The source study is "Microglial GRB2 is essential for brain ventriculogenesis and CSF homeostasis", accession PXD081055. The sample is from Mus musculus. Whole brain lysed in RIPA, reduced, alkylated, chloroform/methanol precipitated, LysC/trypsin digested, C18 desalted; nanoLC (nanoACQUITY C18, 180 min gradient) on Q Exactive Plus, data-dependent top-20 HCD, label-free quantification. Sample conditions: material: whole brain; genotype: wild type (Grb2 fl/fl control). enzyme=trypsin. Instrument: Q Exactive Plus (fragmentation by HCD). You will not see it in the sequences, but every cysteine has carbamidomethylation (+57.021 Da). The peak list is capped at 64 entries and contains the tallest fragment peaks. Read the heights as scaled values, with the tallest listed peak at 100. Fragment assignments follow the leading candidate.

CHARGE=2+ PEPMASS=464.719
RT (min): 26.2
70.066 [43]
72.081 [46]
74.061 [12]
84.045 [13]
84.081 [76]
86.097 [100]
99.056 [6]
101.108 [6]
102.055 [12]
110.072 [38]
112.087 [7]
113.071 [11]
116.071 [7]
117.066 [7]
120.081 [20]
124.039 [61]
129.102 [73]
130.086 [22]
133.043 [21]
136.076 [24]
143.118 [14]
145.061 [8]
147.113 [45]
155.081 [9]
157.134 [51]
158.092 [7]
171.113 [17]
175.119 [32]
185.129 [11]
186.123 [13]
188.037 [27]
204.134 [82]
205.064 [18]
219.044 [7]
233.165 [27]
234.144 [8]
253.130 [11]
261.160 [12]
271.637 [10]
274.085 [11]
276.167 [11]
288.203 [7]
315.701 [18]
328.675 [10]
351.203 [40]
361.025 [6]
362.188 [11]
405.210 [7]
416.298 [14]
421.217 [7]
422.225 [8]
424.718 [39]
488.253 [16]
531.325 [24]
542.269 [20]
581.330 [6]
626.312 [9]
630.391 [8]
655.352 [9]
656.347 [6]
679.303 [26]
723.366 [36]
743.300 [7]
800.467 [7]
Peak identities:
y1	175.12
y2	276.17
y3	405.21
y4	542.27
y4++	271.64
y5	655.35
b2	274.09
y1-NH3	158.09
imm(T)	74.06
imm(E-H2O)	84.05
imm(L/I)	86.10
imm(E)	102.06
imm(H)	110.07
imm(R-NH3)	112.09
imm(C(cam))	133.04
What it could be:
1. (ac)-ACLHETR	good, 85%
2. GM(ox)PGFSTSK at M+1	speculative, 5%
The evidence is split between these peptides.
Modified residues: acetylation on the N-terminus
Theoretical neutral mass: 927.4233 Da
Matched intensity: 23%
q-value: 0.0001
Taxon: Mus musculus
Residues whose order the peaks leave open: A1-C2